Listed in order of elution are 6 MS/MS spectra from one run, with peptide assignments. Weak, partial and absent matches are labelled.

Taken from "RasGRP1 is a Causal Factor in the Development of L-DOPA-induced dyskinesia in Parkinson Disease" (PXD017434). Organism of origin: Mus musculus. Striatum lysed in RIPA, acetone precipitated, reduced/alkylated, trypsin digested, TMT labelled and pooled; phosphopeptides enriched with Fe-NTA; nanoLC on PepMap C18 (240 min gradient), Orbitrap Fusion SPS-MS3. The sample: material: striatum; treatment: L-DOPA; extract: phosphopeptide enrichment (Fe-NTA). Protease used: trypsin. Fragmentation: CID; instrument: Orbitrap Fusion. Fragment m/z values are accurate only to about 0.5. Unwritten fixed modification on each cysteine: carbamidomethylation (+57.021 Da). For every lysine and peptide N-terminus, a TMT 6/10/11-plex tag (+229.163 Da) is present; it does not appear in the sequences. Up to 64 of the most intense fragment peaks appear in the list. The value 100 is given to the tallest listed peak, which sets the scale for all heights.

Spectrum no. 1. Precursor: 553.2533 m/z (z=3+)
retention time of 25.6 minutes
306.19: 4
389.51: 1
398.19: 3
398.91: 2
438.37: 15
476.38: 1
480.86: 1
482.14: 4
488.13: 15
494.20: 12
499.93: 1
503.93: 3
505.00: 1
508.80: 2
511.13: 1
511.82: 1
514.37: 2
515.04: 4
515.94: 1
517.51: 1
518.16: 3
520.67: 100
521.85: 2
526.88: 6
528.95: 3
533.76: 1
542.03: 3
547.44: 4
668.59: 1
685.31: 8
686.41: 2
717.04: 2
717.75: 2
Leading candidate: RRS(ph)PS(ph)PYYSR
Chance of being right: 0.80
Explained peaks: b3-H3PO4^2 = 306.19, b5-H3PO4^2 = 438.37, precursor-H3PO4^3 = 520.67, precursor-H2O^3 = 547.44, y5 = 685.31, y5 13C = 686.41

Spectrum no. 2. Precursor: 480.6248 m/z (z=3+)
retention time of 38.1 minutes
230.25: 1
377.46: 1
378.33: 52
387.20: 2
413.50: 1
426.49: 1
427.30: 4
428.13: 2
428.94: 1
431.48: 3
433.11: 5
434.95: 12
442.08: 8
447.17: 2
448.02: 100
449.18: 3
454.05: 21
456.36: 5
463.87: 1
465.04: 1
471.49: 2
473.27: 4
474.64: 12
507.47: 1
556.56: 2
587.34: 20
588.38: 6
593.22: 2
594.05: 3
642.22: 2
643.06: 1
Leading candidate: KS(ph)VPGGK
Chance of being right: 0.90
Matched intensity: 68%
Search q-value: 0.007
Explained peaks: b3-H3PO4^2 or y6-H3PO4^2 = 378.33, y2 = 433.11, precursor-H3PO4^3 = 448.02, y3-NH3 = 473.27, precursor-H2O^3 = 474.64, y4 or b1 = 587.34

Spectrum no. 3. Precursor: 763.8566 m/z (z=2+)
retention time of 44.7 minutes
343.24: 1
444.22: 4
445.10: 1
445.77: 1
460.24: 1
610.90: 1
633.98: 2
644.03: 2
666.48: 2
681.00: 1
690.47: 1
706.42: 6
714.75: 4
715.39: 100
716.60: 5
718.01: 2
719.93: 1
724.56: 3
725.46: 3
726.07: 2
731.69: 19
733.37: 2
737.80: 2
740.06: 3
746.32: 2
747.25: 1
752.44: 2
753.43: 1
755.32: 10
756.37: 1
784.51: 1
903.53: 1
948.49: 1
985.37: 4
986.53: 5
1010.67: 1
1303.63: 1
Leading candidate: NDESQLS(ph)PATR
Chance of being right: 0.50
Not ruled out: NDES(ph)QLSPATR - 0.35
These differ only in where the modification sits.
Explained peaks under the best match: y4 = 444.22, y4 13C = 445.10, y6-H2O = 706.42, y6 = 724.56, b7-H3PO4 = 985.37

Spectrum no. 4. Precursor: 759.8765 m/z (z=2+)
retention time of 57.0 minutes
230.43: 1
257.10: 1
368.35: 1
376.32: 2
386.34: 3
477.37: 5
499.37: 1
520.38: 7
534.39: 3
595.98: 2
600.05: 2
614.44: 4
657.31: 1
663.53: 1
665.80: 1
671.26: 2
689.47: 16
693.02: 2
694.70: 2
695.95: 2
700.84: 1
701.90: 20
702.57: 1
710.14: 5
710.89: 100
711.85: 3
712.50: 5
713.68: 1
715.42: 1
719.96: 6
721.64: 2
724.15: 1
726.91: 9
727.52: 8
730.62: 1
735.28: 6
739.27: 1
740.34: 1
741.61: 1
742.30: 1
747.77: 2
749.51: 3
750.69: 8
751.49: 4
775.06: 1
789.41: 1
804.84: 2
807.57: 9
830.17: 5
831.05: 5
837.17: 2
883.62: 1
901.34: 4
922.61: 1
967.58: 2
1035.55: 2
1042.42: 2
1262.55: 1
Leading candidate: S(ph)SLDGSESAK
Chance of being right: 0.55
Not ruled out: SS(ph)LDGSESAK - 0.45
These differ only in where the modification sits.
Explained peaks under the best match: b2-H3PO4 = 386.34, b3-H3PO4 = 499.37, y3 = 534.39, b4-H3PO4 = 614.44, precursor-H3PO4^2 = 710.89, b4 = 712.50, b4 13C = 713.68, y6 = 807.57, y8 = 1035.55

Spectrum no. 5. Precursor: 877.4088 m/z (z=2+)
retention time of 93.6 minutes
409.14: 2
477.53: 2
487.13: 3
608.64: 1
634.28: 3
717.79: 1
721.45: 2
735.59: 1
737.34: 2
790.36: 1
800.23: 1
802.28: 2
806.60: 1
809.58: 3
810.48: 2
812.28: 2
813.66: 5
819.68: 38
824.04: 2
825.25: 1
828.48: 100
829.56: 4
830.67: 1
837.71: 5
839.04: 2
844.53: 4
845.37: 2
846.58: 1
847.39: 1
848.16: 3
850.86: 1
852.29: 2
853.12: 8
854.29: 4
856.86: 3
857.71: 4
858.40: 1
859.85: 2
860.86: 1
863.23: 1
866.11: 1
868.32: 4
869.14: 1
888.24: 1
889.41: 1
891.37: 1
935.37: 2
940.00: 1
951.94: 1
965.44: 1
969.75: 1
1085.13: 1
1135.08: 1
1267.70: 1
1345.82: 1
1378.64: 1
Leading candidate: QEFSS(ph)EEMTK
Chance of being right: 0.90
Not ruled out: QEFS(ph)SEEMTK - 0.05
These differ only in where the modification sits.
Matched intensity: 46%
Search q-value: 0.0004
Explained peaks under the best match: b2 = 487.13, b4 = 721.45, b5-H3PO4 = 790.36, precursor-H3PO4^2 = 828.48, precursor-H2O^2 = 868.32, y6-H3PO4 = 935.37

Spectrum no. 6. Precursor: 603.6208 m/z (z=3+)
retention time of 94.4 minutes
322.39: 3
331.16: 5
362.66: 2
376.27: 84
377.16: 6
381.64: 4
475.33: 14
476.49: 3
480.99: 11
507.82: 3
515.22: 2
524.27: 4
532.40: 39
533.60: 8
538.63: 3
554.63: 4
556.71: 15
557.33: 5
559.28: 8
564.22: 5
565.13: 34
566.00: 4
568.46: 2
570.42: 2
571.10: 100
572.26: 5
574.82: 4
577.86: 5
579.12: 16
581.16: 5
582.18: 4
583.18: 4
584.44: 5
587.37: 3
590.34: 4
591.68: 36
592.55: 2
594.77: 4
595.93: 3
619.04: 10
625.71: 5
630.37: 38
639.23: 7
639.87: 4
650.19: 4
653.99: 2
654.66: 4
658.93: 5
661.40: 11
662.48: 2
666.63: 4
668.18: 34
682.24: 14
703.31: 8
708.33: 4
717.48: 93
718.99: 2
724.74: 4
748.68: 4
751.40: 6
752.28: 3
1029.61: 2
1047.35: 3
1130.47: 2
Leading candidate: S(ph)ADVS(ph)PTTEGVK
Chance of being right: 0.95
Matched intensity: 73%
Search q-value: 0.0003
Explained peaks: y1 = 376.27, y1 13C = 377.16, y2 = 475.33, y2 13C = 476.49, y7^2 = 480.99, b7^2 = 524.27, y3 = 532.40, y3 13C = 533.60, b3-H2O or y9-H3PO4^2 = 565.13, precursor-H3PO4^3 = 571.10, b8^2 = 574.82, b3 = 583.18, b9-H3PO4^2 = 590.34, b10-H3PO4^2 = 619.04, b9-H2O^2 = 630.37, b9^2 = 639.23, y4 = 661.40, y4 13C = 662.48, b10^2 or b11-H3PO4^2 = 668.18, b4 = 682.24, b11^2 = 717.48, b5-H3PO4 = 751.40, b5-H3PO4 13C = 752.28, y8-H3PO4 = 1029.61, b7 = 1047.35, b8-H2O = 1130.47